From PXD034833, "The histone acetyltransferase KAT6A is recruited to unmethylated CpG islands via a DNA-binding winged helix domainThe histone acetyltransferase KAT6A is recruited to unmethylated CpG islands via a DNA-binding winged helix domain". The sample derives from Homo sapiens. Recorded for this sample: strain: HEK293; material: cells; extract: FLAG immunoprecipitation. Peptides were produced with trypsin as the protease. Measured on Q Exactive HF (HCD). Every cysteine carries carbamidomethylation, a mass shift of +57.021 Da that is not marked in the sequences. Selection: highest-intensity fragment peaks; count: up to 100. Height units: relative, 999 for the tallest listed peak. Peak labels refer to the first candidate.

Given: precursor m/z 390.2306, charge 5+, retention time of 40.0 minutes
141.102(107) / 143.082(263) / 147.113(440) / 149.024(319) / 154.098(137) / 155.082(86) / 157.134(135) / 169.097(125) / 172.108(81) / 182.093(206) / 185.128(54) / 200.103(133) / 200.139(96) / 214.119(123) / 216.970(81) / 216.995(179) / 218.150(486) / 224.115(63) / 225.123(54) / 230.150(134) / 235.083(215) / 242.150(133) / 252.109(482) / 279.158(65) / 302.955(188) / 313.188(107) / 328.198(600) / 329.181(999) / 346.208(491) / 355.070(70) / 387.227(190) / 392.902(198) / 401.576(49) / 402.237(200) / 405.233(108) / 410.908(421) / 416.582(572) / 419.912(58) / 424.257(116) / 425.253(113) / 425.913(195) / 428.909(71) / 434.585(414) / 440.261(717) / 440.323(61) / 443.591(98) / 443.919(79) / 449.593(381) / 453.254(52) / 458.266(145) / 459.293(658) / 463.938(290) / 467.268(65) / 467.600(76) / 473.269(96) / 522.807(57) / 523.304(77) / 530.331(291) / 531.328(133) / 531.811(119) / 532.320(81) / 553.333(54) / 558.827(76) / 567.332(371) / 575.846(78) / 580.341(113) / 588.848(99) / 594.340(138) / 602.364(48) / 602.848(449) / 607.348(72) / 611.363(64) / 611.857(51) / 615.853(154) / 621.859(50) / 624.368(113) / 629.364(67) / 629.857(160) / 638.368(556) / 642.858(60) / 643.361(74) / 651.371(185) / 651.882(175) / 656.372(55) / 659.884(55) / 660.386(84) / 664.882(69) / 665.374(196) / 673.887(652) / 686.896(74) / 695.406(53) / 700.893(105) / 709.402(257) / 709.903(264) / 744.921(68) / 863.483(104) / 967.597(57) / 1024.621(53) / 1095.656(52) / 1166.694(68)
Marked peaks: y(1) (147.11), y(2) (218.15), y(3) (346.21), y(4) (459.29), y(4)^2 (230.15), y(5) (530.33), b(2) (252.11), b(7) (863.48), b(9)^2 (531.81), b(10)^2 (567.33), b(11)^2 (602.85), b(11)^3 (402.24), b(12)^2 (638.37), b(12)^3 (425.91), b(13)^2 (673.89), b(13)^3 (449.59), b(14)^2 (709.40), b(14)^3 (473.27), b(15)^2 (744.92), y(2)-18 (200.14), y(3)-18 (328.20), y(3)-17 (329.18), b(2)-17 (235.08), b(3)-17^2 (182.09), b(9)-18^2 (522.81), b(9)-17^2 (523.30), b(11)-17^2 (594.34), b(12)-18^2 (629.36), b(12)-17^2 (629.86), b(13)-18^2 (664.88), b(13)-17^2 (665.37), b(14)-17^2 (700.89), a(2) (224.12), internal AA (143.08), internal AL-28 (157.13), internal QA-28 (172.11), internal AL (185.13), internal QA (200.10), internal AAA (214.12), internal LQ (242.15), internal ALQ (313.19), b(14)^2+i (709.90)
Possible identities:
1. NHKLRVDKAAAAAAALQAK, 99%
Mods: none; Chemical formula: C84H147N29O24; Calculated monoisotopic mass: 1946.1174 Da; Error: -0.4 ppm; Explained intensity: 59%; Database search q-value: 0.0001; Source protein: Large ribosomal subunit protein uL4 (RPL4, P36578); Location: 346-364